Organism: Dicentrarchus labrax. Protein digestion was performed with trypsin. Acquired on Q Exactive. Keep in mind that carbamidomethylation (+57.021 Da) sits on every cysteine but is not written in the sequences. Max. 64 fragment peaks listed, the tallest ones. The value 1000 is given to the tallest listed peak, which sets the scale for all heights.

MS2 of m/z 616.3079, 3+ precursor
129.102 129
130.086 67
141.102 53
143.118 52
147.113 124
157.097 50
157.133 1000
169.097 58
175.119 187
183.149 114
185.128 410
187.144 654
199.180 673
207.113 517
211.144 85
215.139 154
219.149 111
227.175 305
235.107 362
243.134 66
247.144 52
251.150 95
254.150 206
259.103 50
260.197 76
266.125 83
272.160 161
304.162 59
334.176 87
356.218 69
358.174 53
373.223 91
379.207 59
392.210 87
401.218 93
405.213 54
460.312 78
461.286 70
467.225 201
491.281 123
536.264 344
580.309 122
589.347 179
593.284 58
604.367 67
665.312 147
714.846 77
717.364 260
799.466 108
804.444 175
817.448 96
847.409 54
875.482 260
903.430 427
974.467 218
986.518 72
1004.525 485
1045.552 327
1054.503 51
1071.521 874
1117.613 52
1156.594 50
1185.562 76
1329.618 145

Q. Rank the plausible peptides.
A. AISFVGSNPAGEHIYER
Certainty: 99%
Runners-up: none

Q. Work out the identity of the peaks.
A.
157.13 → a(2)
1071.52 → y(9)
207.11 → internal SF-CO
903.43 → y(7)
185.13 → b(2)
235.11 → internal SF
536.26 → y(9)^2+
717.36 → y(5)
974.47 → y(8)
254.15 → b(3)-H2O
467.23 → y(3)
175.12 → y(1)
272.16 → b(3)
665.31 → y(12)^2+
1329.62 → y(12)
129.10 → internal VG-CO
580.31 → y(4)
219.15 → internal FV-CO
251.15 → internal HI
401.22 → b(4)-H2O
334.18 → internal SFV
714.85 → y(13)^2+
1185.56 → y(10)
304.16 → y(2)
593.28 → y(10)^2+
169.10 → internal PA
358.17 → internal VGSN
141.10 → internal PA-CO
247.14 → internal FV
1054.50 → y(9)-NH3
157.10 → internal VG
259.10 → internal GSN
Probably mixed in: TLPILHQPSEQIVSSAK, 3+, precursor 616.68. Ions: y(1) 147.11, b(2) 215.14, y(4) 392.21, y(5) 491.28, y(6) 604.37, y(10) 1045.55